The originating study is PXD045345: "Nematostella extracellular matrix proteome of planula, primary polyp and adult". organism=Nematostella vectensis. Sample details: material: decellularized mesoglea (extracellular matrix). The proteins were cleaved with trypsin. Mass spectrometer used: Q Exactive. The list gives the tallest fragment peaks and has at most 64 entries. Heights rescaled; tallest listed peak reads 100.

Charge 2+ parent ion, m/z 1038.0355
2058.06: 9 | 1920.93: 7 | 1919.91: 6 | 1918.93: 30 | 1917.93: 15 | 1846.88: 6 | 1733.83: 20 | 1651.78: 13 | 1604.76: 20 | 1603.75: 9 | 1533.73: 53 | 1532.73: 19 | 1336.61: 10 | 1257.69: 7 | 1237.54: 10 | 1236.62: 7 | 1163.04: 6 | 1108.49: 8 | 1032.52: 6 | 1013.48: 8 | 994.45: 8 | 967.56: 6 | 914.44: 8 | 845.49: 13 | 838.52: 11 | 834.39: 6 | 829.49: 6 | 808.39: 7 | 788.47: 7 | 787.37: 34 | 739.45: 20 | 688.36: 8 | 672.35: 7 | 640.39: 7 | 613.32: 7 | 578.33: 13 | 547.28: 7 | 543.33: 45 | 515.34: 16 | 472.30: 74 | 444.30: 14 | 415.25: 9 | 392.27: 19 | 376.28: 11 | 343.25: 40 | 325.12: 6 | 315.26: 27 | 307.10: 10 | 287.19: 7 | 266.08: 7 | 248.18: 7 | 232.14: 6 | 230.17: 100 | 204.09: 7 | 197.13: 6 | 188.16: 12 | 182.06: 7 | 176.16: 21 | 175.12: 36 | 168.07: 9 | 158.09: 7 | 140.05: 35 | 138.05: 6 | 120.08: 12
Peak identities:
ion	m/z
imm(F)	120.08
y1-NH3	158.09
y1	175.12
tag ion	230.17
a1	315.26
b1	343.25
a2	444.30
b2	472.30
a3	515.34
b3	543.33
y5	547.28
b4	640.39
b5	739.45
y7	808.39
b6	838.52
b7	967.56
y9	994.45
y10	1108.49
y11	1237.54
y12	1336.61
y14	1532.73
y15	1603.75
Peptide: (tmt)-LEAPVVENGENFSVGER
Probability correct: 99%
Mods: a TMT 6/10/11-plex tag on the N-terminus
Chemical formula: C87[13C]4H144N23[15N]O31
Calculated mass: 2074.0534 Da
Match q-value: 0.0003
Species: Nematostella vectensis
Neutral mass: 2074.056 Da
Residues the ladder does not order: G9-E10, N11-F12, S13-E16